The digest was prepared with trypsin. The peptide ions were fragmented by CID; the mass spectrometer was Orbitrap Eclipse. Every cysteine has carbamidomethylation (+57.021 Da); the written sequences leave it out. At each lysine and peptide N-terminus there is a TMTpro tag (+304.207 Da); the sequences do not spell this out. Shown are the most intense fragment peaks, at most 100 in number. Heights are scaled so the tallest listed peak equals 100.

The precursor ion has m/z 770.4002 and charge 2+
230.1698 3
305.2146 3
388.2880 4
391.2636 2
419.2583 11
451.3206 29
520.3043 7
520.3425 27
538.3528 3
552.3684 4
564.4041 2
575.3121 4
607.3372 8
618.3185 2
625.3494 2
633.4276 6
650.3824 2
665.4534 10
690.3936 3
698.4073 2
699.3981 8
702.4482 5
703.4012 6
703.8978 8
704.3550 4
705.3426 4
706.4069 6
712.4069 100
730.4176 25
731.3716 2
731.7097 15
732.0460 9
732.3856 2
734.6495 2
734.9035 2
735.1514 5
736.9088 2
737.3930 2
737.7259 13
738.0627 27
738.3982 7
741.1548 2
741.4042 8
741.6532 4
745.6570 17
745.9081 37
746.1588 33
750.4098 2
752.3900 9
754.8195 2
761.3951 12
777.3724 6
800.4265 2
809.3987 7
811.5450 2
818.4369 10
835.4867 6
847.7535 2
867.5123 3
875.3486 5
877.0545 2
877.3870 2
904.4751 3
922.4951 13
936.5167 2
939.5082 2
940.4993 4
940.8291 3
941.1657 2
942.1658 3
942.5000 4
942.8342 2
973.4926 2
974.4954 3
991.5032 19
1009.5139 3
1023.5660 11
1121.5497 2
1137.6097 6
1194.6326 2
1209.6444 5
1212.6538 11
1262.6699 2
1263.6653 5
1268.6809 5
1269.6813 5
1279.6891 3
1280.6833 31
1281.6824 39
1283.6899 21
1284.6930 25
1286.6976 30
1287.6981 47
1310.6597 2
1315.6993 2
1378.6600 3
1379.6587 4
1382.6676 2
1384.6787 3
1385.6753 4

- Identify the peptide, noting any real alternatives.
    NTSDSLS[Phospho]K - very strong, 99%

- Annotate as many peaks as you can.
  [(305.2146, "whole tag"), (391.2636, "a1"), (419.2583, "b1"), (451.3206, "y1"), (520.3043, "b2"), (520.3425, "y2-H3PO4"), (607.3372, "b3"), (618.3185, "y2"), (633.4276, "y3-H3PO4"), (704.3550, "b4-H2O"), (705.3426, "b4-NH3"), (761.3951, "parent-H2O++"), (800.4265, "y4-H2O"), (809.3987, "b5"), (818.4369, "y4"), (835.4867, "y5-H3PO4"), (904.4751, "b6-H2O"), (991.5032, "b7-H3PO4"), (1023.5660, "y7-H3PO4"), (1121.5497, "y7")]

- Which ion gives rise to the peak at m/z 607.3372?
  The m/z 607.3372 peak is b3, meaning the first 3 residues (NTS), charge 1+.

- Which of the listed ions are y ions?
  y1, y2, y4 and y7.